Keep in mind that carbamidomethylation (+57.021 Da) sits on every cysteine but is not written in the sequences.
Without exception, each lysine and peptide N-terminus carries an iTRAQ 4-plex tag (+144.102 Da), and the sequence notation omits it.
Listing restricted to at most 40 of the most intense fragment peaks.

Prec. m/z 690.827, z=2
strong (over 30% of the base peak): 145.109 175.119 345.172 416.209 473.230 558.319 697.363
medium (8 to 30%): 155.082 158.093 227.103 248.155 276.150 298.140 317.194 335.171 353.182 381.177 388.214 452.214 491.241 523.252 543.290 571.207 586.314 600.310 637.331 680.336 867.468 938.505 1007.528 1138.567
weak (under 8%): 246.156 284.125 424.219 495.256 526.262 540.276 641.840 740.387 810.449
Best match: MS(+79.97)AGLPGPEAAR
Confidence: 99%
Formula: C52[13C]3H94N16[15N]O20PS
Share of listed intensity explained: 83%
Bonds covered: 10 of 11
Observed mass: 1379.639 Da
Peak assignments: [(175.119, "y1 +R"), (246.156, "y2 +A"), (317.194, "y3 +A"), (543.290, "y5 +PE"), (600.310, "y6 +G"), (697.363, "y7 +P"), (810.449, "y8 +L"), (867.468, "y9 +G"), (938.505, "y10 +A"), (276.150, "b1 +M"), (571.207, "b4 +S(+79.97)AG"), (158.093, "y1-NH3"), (526.262, "y5-NH3"), (680.336, "y7-NH3"), (1007.528, "y11-H3PO4"), (345.172, "b2-H3PO4"), (416.209, "b3-H3PO4"), (473.230, "b4-H3PO4"), (586.314, "b5-H3PO4"), (740.387, "b7-H3PO4"), (248.155, "a1"), (641.840, "prec-H3PO4^2"), (155.082, "PG internal"), (227.103, "PE internal"), (284.125, "GPE internal"), (298.140, "PEA internal"), (381.177, "PGPE internal"), (452.214, "PGPEA internal"), (523.252, "PGPEAA internal"), (145.109, "whole tag")]

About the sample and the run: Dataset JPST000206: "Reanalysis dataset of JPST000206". Species of origin: Homo sapiens. Experimental condition: strain: HCT116; material: cells; extract: IMAC phosphopeptide enrichment; itraq mix: metastatic clone (116, 117) and non-metastatic parent clone (114, 115). Digestion protease: trypsin. Spectrometer: LTQ Orbitrap Velos.